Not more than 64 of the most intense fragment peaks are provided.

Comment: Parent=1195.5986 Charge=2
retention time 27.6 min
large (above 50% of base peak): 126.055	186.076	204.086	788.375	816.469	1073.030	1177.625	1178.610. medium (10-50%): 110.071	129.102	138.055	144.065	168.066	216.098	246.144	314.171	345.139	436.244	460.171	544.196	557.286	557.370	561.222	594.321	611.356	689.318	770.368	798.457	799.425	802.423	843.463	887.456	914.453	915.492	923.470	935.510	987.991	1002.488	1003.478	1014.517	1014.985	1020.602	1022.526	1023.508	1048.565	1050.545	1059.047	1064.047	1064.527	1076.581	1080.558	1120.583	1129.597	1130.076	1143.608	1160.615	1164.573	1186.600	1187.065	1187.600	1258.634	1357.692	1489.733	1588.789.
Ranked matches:
1. TNEDTKVVDETKEVKEEAVIN 0.99
Theoretical neutral mass: 2389.1860 Da; Mass error: -1.4 ppm; Matched intensity: 40%; Taxon: Diaphorina citri; Observed mass: 2389.183 Da
Assigned peaks:
y2	246.144
y7	802.423
y16 2+	915.492
b2	216.098
b3	345.139
b4	460.171
b5	561.222
b6	689.318
b7	788.375
b8	887.456
b9	1002.488
b13	1489.733
b14	1588.789
b16 2+	923.470
b17 2+	987.991
b18 2+	1023.508
b19 2+	1073.030
b20 2+	1129.597
y18-H2O 2+	1014.517
b5-NH3	544.196
b7-H2O	770.368
b16-H2O 2+	914.453
b18-NH3 2+	1014.985
b19-H2O 2+	1064.047
b19-NH3 2+	1064.527
b20-H2O 2+	1120.583
precursor-H2O 2+	1186.600
precursor-NH3 2+	1187.065
int(VVD)	314.171

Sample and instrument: Sampled organism(s): Diaphorina citri. Peptides analyzed as is, no protease digest. What were the spectra measured on? Orbitrap Fusion Lumos.